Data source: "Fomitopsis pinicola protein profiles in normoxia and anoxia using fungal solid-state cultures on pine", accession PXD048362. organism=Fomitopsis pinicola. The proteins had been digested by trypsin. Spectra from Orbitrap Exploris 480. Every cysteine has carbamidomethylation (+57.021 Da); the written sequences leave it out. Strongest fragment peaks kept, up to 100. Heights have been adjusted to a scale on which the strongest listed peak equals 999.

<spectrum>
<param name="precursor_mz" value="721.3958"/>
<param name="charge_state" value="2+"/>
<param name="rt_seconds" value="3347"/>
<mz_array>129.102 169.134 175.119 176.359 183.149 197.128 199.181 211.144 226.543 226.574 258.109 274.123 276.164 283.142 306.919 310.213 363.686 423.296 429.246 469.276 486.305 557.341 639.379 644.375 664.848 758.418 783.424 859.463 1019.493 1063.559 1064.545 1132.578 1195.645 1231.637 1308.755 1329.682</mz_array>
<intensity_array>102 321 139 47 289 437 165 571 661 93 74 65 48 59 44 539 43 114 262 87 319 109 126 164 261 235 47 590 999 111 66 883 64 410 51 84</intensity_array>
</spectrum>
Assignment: LPVLCTNSAPLTR
Match confidence: almost certain, 99%
PTMs: only the fixed ones | Molecular formula: C62H108N18O19S | Mass error: +0.8 ppm | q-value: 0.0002 | Observed mass: 1440.777 Da | Residues the ladder does not order: P10-L11
Interpreted peaks: 169.13 int PV-CO | 175.12 y1 | 183.15 a2 | 197.13 int PV | 211.14 b2 | 274.12 int LC | 276.16 y2 | 310.21 b3 | 423.30 b4 | 469.28 y4-NH3 | 486.31 y4 | 557.34 y5 | 644.38 y6 | 664.85 y12++ | 758.42 y7 | 859.46 y8 | 1019.49 y9 | 1132.58 y10 | 1231.64 y11